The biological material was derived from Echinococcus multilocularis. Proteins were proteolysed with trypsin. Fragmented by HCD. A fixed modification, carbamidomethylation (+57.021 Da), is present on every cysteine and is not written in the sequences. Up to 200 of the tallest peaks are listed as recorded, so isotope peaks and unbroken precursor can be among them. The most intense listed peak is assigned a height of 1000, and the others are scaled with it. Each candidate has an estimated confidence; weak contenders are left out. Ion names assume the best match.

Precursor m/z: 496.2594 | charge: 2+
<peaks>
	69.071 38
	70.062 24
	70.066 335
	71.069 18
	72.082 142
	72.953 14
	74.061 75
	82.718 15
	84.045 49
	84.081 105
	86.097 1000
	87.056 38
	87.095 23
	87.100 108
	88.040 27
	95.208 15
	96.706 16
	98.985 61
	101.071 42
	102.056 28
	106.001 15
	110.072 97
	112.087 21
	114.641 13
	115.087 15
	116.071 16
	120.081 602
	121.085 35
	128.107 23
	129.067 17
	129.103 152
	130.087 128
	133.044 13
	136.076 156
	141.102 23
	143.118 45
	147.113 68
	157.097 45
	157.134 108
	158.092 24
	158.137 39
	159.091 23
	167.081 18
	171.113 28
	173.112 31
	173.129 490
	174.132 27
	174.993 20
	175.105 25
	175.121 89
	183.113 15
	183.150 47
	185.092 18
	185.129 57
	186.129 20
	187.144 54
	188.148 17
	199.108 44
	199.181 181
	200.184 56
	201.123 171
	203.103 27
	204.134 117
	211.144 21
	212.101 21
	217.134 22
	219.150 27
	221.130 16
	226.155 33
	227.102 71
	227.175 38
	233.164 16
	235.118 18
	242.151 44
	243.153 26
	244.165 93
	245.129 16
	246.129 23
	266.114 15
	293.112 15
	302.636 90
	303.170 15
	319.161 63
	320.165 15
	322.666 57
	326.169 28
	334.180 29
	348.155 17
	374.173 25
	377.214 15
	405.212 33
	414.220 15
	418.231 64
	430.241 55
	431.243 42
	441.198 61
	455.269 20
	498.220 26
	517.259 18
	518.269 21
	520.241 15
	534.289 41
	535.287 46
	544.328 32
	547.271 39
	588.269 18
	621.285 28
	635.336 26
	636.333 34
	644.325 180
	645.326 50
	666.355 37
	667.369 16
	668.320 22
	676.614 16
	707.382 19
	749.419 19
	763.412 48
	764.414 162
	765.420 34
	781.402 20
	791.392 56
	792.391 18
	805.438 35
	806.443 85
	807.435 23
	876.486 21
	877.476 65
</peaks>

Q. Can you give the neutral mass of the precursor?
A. 990.504 Da, which is the difference m/z − 1.00728 multiplied by 2.

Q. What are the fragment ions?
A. 147.113 -> y1, 204.134 -> y2, 319.161 -> y3, 418.231 -> y4, 547.271 -> y5, 644.325 -> y6, 322.666 -> y6(2+), 791.392 -> y7, 201.123 -> b2, 129.103 -> y1-H2O, 130.087 -> y1-NH3, 183.113 -> b2-H2O, 173.129 -> a2, 199.108 -> internal-PE-CO, 217.134 -> internal-FP-CO, 227.102 -> internal-PE, 245.129 -> internal-FP, 326.169 -> internal-PEV, 374.173 -> internal-FPE, 441.198 -> internal-PEVD, 498.220 -> internal-PEVDG, 70.066 -> imm. P, 72.082 -> imm. V, 84.045 -> imm. E-H2O, 84.081 -> imm. K-NH3, 86.097 -> imm. L/I, 88.040 -> imm. D, 102.056 -> imm. E, 120.081 -> imm. F, 71.069 -> imm. P M+1, 87.100 -> imm. L/I M+1, 121.085 -> imm. F M+1, 174.132 -> a2 M+1, 320.165 -> y3 M+1, 645.326 -> y6 M+1, 792.391 -> y7 M+1

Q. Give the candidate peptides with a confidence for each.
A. SIFPEVDGK
Reliability: 99%